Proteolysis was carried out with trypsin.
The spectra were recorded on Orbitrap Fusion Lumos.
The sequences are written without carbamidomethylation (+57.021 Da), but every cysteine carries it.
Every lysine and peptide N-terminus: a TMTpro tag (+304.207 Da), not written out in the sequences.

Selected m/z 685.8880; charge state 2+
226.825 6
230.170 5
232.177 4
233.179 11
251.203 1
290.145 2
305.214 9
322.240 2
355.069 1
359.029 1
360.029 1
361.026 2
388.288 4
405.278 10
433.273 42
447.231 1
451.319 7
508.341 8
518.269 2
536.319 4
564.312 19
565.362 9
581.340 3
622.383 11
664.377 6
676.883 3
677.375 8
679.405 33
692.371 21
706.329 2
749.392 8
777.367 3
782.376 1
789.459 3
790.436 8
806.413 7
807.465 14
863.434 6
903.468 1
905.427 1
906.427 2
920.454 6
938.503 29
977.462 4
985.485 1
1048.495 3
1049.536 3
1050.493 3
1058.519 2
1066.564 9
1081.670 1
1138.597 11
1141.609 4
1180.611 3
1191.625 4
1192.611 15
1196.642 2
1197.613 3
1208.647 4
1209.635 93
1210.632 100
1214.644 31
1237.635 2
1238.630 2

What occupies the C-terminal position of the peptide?
The residue is lysine (K).

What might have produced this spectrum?
* QMQGGGGK, probability 99%

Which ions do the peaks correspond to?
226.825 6 unassigned
230.170 5 unassigned
232.177 4 unassigned
233.179 11 unassigned
251.203 1 unassigned
290.145 2 unassigned
305.214 9 whole tag
322.240 2 unassigned
355.069 1 unassigned
359.029 1 unassigned
360.029 1 unassigned
361.026 2 unassigned
388.288 4 unassigned
405.278 10 a_1
433.273 42 b_1
447.231 1 unassigned
451.319 7 y_1
508.341 8 y_2
518.269 2 unassigned
536.319 4 a_2
564.312 19 b_2
565.362 9 y_3
581.340 3 unassigned
622.383 11 y_4
664.377 6 a_3
676.883 3 precursor-H2O^2
677.375 8 precursor-NH3^2
679.405 33 y_5
692.371 21 b_3
706.329 2 unassigned
749.392 8 b_4
777.367 3 unassigned
782.376 1 unassigned
789.459 3 unassigned
790.436 8 y_6-NH3
806.413 7 b_5
807.465 14 y_6
863.434 6 b_6
903.468 1 unassigned
905.427 1 unassigned
906.427 2 unassigned
920.454 6 b_7
938.503 29 y_7
977.462 4 unassigned
985.485 1 unassigned
1048.495 3 unassigned
1049.536 3 unassigned
1050.493 3 unassigned
1058.519 2 unassigned
1066.564 9 unassigned
1081.670 1 unassigned
1138.597 11 unassigned
1141.609 4 unassigned
1180.611 3 unassigned
1191.625 4 unassigned
1192.611 15 unassigned
1196.642 2 unassigned
1197.613 3 unassigned
1208.647 4 unassigned
1209.635 93 unassigned
1210.632 100 unassigned
1214.644 31 unassigned
1237.635 2 unassigned
1238.630 2 unassigned